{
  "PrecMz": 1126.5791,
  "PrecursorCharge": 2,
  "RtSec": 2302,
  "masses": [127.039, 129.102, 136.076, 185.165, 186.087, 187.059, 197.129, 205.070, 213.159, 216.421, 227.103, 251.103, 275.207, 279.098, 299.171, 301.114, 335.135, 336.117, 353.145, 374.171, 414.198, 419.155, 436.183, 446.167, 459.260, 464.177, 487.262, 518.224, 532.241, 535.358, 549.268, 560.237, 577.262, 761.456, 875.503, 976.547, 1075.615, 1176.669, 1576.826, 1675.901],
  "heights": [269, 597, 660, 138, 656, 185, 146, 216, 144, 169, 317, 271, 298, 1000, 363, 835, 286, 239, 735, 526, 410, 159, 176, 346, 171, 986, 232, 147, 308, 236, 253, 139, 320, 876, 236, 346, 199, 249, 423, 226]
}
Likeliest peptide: YDGQIVGDDLTVTNPEFIKK, probability 99%
Modifications: none; Theoretical neutral mass: 2251.1372 Da; Explained intensity: 79%; Bonds covered: 12 of 19; Measured neutral mass: 2251.144 Da; Stretches of unproven order: Y1-D2, G7-L10, P15-E16, F17-I18
Peak assignments: 279.098 is b_2, 464.177 is b_4, 761.456 is y_6, 301.114 is int(DGQ), 136.076 is imm Y, 186.087 is int(GQ), 129.102 is y_1-H2O, 374.171 is int(PEF), 1576.826 is y_14, 414.198 is int(DGQI), 299.171 is int(GQI), 446.167 is b_4-H2O, 976.547 is y_8, 577.262 is b_5, 227.103 is int(PE), 275.207 is y_2, 251.103 is a_2, 549.268 is a_5, 1176.669 is y_10, 336.117 is b_3, 875.503 is y_7, 535.358 is y_4, 1675.901 is y_15, 1075.615 is y_9, 436.183 is a_4, 213.159 is int(IV), 560.237 is b_5-NH3, 185.165 is int(IV-CO)

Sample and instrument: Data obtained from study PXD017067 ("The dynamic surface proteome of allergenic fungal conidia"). Experimental condition: organism: Alternaria alternata; material: resting conidia. Cleavage enzyme: trypsin. The peptides were measured on Q Exactive.